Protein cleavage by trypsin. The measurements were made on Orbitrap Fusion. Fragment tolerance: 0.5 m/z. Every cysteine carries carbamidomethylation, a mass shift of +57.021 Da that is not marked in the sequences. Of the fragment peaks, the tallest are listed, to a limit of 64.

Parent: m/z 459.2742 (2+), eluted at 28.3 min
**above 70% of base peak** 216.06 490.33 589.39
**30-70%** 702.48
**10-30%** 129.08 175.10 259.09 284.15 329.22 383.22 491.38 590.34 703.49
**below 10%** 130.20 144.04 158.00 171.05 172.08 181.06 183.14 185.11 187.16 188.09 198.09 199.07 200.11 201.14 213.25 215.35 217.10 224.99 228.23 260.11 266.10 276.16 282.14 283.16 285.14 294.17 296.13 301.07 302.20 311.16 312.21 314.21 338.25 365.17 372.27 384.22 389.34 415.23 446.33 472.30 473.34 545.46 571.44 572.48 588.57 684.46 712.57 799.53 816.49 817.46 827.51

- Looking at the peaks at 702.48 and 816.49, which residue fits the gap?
  The spacing of 114.01 matches asparagine (N), whose residue mass is 114.04.

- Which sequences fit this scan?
  1) TNIVTITR: 99%

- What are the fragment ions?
  175.10 = y1; 188.09 = a2; 198.09 = b2-H2O; 199.07 = b2-NH3; 216.06 = b2; 259.09 = y2-NH3; 276.16 = y2; 311.16 = b3-H2O; 312.21 = b3-NH3; 329.22 = b3; 372.27 = y3-NH3; 389.34 = y3; 472.30 = y4-H2O; 473.34 = y4-NH3; 490.33 = y4; 491.38 = y4 iso1; 571.44 = y5-H2O; 589.39 = y5; 590.34 = y5 iso1; 684.46 = y6-H2O; 702.48 = y6; 703.49 = y6 iso1; 799.53 = y7-NH3; 816.49 = y7; 817.46 = y7 iso1

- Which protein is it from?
  Subtilisin-like protease SBT1.5 (SBT1.5, Q9LUM3), residues 642 to 649; number of other genes with the same peptide: 4.

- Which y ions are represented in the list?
  y1, y2, y3, y4, y5, y6 and y7.

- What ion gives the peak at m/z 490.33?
  The m/z 490.33 peak is y4, meaning the last 4 residues (TITR), charge 1+.

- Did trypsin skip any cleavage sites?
  No missed cleavages.